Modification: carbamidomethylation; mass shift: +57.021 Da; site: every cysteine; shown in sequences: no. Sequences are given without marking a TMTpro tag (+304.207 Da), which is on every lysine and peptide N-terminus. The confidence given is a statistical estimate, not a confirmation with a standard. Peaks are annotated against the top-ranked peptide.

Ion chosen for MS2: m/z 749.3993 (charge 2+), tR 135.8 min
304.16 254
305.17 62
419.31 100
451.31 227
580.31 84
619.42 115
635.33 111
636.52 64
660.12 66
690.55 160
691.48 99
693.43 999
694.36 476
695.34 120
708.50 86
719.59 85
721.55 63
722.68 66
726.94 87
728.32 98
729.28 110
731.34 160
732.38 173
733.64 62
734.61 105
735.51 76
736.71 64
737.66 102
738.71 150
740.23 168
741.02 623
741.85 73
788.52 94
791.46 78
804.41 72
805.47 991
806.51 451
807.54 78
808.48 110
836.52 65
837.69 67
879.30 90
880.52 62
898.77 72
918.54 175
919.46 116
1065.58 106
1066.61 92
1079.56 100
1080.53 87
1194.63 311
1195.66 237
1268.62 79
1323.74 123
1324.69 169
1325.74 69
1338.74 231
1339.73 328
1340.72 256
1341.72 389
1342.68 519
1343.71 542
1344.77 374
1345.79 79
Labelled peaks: 304.16 y2; 580.31 y4; 693.43 y5; 808.48 y6; 879.30 y7; 1079.56 y9; 419.31 b1; 619.42 b3; 690.55 b4; 805.47 b5; 918.54 b6; 1065.58 b7; 1194.63 b8; 1323.74 b9; 791.46 y6-NH3; 788.52 b5-NH3; 740.23 precursor-H2O(2+); 694.36 y5+i; 806.51 b5+i; 919.46 b6+i; 1195.66 b8+i
Plausible peptides: {"NSLADIFEER": "confident, 99%"}
Theoretical neutral mass: 1496.7796 Da; Bonds covered: 8 of 9; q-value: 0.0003; From protein: Microtubule-actin cross-linking factor 1, isoforms 6/7 (MACF1, O94854); Protein positions: 355-364

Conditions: The sample derives from Homo sapiens. Proteins were subjected to digestion with trypsin. Instrument: Orbitrap Fusion; fragmentation: CID. MS2 resolution: low (0.5 m/z tolerance).